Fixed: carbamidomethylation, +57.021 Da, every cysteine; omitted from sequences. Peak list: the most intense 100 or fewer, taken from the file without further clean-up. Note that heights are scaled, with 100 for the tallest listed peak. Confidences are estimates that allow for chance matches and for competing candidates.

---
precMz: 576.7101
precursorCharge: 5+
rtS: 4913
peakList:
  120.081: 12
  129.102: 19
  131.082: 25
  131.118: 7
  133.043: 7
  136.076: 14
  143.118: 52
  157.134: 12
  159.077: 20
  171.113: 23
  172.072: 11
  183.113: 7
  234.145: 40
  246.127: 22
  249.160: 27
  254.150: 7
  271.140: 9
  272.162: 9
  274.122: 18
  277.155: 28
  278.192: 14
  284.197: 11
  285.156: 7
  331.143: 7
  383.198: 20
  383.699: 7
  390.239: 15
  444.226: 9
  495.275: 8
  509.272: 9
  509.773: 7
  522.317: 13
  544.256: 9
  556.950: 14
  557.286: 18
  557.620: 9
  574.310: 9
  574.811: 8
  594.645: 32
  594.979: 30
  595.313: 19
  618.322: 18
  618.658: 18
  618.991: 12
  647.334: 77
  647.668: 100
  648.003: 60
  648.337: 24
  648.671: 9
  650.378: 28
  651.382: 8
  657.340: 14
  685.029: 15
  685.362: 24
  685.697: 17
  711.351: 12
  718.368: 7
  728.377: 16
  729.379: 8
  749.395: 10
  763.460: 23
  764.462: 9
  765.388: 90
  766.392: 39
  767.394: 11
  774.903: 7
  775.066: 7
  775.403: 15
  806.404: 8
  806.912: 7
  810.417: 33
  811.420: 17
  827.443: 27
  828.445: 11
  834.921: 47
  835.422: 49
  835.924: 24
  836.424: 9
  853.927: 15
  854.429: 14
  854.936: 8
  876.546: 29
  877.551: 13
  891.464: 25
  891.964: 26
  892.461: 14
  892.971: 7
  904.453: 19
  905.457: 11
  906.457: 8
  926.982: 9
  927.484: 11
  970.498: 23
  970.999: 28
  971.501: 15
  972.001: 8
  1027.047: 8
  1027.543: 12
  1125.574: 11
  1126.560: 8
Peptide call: GLLCLGNVISALGDDKKGGFVPYRDSK 0.99
Mass error: +4.5 ppm; Explained intensity: 78%
Identified fragments: 120.081 = immonium F, 129.102 = y(1)-H2O, 131.082 = SA-CO internal, 133.043 = immonium C(cam), 136.076 = immonium Y, 143.118 = a(2), 159.077 = SA internal, 171.113 = b(2), 172.072 = GN internal, 234.145 = y(2), 246.127 = LC-CO internal, 254.150 = ISA-H2O internal, 271.140 = GNV internal, 272.162 = ISA internal, 274.122 = LC internal, 284.197 = b(3), 285.156 = LGN internal, 331.143 = CLG internal, 383.198 = y(6)^2+, 383.699 = y(6)^2+ isotope, 444.226 = b(4), 556.950 = y(15)^3+, 557.286 = y(15)^3+ isotope, 557.620 = y(15)^3+ 2nd isotope, 594.645 = y(16)^3+, 594.979 = y(16)^3+ isotope, 595.313 = y(16)^3+ 2nd isotope, 618.322 = y(17)^3+, 618.658 = y(17)^3+ isotope, 618.991 = y(17)^3+ 2nd isotope, 647.334 = y(18)^3+, 647.668 = y(18)^3+ isotope, 648.003 = y(18)^3+ 2nd isotope, 648.337 = y(18)^3+ 3rd isotope, 685.029 = y(19)^3+, 685.362 = y(19)^3+ isotope, 685.697 = y(19)^3+ 2nd isotope, 711.351 = b(7)-NH3, 728.377 = b(7), 729.379 = b(7) isotope, 765.388 = y(6), 766.392 = y(6) isotope, 767.394 = y(6) 2nd isotope, 775.066 = y(22)^3+, 775.403 = y(22)^3+ isotope, 806.404 = y(14)^2+, 806.912 = y(14)^2+ isotope, 810.417 = b(8)-NH3, 811.420 = b(8)-NH3 isotope, 827.443 = b(8), 828.445 = b(8) isotope, 834.921 = y(15)^2+, 835.422 = y(15)^2+ isotope, 835.924 = y(15)^2+ 2nd isotope, 836.424 = y(15)^2+ 3rd isotope, 891.464 = y(16)^2+, 891.964 = y(16)^2+ isotope, 892.461 = y(16)^2+ 2nd isotope, 926.982 = y(17)^2+, 927.484 = y(17)^2+ isotope, 970.498 = y(18)^2+, 970.999 = y(18)^2+ isotope, 971.501 = y(18)^2+ 2nd isotope, 972.001 = y(18)^2+ 3rd isotope, 1027.047 = y(19)^2+, 1027.543 = y(19)^2+ isotope, 1125.574 = y(10)

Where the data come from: The biological source of the sample is Homo sapiens. The digest was prepared with trypsin. Fragmented using HCD.